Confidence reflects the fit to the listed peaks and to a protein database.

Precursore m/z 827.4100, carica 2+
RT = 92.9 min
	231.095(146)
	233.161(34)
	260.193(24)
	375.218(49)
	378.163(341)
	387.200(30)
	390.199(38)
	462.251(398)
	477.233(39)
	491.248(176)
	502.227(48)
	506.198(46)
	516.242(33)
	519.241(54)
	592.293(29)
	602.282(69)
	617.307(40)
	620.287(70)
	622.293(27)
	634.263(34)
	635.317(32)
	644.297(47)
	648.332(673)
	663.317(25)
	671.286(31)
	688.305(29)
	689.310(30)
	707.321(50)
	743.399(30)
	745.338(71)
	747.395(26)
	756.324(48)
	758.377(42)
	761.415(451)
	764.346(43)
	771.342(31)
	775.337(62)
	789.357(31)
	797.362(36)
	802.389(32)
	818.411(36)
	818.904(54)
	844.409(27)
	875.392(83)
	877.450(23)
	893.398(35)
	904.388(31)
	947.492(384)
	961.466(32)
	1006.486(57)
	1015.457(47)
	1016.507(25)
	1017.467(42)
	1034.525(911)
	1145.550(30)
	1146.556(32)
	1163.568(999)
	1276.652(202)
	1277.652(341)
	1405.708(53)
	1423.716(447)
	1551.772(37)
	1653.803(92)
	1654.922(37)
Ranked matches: {"TEFLESWLWSDIK": 0.99}
Mods: none
Elemental formula: C79H112N16O23
Calculated monoisotopic mass: 1652.8086 Da
Backbone bonds with an ion: 10 of 12
Fragment annotation:
* 1163.568 = y9
* 1034.525 = y8
* 648.332 = y5
* 761.415 = y6
* 1423.716 = y11
* 462.251 = y4
* 947.492 = y7
* 378.163 = b3
* 1276.652 = y10
* 491.248 = b4
* 231.095 = b2
* 1653.803 = prec
* 875.392 = b7-H2O
* 620.287 = b5
* 602.282 = b5-H2O
* 1006.486 = b8
* 818.904 = prec-NH3^2
* 519.241 = EFLE internal
* 1405.708 = y11-H2O
* 707.321 = b6
* 375.218 = y3
* 502.227 = LWSD internal
* 477.233 = FLES internal
* 390.199 = EFL internal
* 818.411 = prec-H2O^2
* 893.398 = b7
* 516.242 = LESW internal
* 1146.556 = y9-H2O isotope
* 689.310 = b6-H2O
* 387.200 = SWL internal
* 743.399 = y6-H2O
* 1145.550 = y9-H2O
* 592.293 = a5
* 1016.507 = y8-H2O
* 260.193 = y2

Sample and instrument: Digestion: trypsin. Acquisition instrument: timsTOF Pro.